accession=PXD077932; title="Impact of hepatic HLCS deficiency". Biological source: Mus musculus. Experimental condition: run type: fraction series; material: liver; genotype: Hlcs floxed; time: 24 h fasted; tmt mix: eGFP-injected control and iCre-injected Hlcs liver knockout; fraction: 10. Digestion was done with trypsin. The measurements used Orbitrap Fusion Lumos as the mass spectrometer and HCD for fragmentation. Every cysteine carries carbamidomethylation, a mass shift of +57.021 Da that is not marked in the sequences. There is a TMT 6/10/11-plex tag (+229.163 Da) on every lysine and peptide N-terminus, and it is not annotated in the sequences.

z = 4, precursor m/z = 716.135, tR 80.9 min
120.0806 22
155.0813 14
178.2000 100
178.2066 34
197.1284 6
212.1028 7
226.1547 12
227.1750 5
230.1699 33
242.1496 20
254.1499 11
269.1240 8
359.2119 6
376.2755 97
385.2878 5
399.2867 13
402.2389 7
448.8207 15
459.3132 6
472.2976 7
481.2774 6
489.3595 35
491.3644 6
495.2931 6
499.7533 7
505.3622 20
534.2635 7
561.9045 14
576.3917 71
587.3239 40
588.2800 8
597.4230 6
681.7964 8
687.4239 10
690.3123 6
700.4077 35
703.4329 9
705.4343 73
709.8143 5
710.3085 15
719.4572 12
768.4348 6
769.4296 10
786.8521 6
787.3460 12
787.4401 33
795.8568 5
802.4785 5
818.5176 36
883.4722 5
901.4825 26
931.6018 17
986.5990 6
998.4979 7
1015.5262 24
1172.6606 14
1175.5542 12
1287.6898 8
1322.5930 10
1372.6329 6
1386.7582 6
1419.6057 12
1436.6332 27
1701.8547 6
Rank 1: ELDLSNNCM(+15.99)GGPGVLQLLESLK
How sure: high, 99%
Intensity explained: 62%
Bonds covered: 16 of 21
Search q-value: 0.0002
Source protein: Ribonuclease inhibitor (Rnh1, Q91VI7)
Residues: 397-418
Precursor neutral mass: 2860.511 Da
Peaks accounted for: 155.0813 int(GP), 212.1028 int(GGP), 227.1750 int(LL), 230.1699 cleaved tag, 242.1496 int(LQ), 254.1499 int(PGV), 269.1240 int(GGPG), 359.2119 b1, 376.2755 y1, 472.2976 b2, 489.3595 y2, 495.2931 int(PGVLQ), 576.3917 y3, 587.3239 b3, 687.4239 y4-H2O, 700.4077 b4, 705.4343 y4, 769.4296 b5-H2O, 787.4401 b5, 818.5176 y5, 883.4722 b6-H2O, 901.4825 b6, 931.6018 y6, 998.4979 b7-NH3, 1015.5262 b7, 1175.5542 b8, 1322.5930 b9, 1372.6329 b11-CH4SO, 1419.6057 b11-NH3, 1436.6332 b11